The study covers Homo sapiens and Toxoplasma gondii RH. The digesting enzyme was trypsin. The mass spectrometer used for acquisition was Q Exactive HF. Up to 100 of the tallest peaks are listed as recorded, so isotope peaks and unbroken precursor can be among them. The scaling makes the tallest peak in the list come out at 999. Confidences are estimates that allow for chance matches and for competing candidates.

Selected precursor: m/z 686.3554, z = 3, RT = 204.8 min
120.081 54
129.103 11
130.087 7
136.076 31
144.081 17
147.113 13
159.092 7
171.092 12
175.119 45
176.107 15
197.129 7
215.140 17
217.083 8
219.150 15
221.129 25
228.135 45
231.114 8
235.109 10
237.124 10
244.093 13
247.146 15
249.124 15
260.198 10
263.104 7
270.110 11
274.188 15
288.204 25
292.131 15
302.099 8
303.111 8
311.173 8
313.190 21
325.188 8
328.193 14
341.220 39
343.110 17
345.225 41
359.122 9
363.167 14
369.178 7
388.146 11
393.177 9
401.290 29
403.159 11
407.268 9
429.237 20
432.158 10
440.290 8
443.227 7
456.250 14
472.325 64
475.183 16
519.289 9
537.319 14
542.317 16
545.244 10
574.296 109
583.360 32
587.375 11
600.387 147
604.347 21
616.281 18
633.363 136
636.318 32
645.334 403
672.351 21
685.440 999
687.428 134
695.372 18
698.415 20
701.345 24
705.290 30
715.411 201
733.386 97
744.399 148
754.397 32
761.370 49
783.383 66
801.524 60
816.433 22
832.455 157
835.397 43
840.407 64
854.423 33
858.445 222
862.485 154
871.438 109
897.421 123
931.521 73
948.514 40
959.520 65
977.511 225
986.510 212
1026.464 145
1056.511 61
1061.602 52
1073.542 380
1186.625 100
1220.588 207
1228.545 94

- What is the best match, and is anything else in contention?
  LNIVEC[Carbamidomethyl]AALSGANVANDVAR (firm)

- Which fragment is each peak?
  175.12 y1; 345.23 y3; 574.30 y5; 645.33 y6; 744.40 y7; 858.45 y8; 986.51 y10; 1073.54 y11; 1186.63 y12; 228.14 b2; 341.22 b3; 440.29 b4; 871.44 b8; 443.23 y4-NH3; 1056.51 y11-NH3; 303.11 C[Carbamidomethyl]AA internal; 432.16 EC[Carbamidomethyl]AA internal; 456.25 NIVE internal

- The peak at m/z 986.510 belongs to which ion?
  Assignment for m/z 986.510: y10, i.e. the last 10 residues (GANVANDVAR), charge 1+.

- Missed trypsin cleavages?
  None.

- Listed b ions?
  b2, b3, b4 and b8.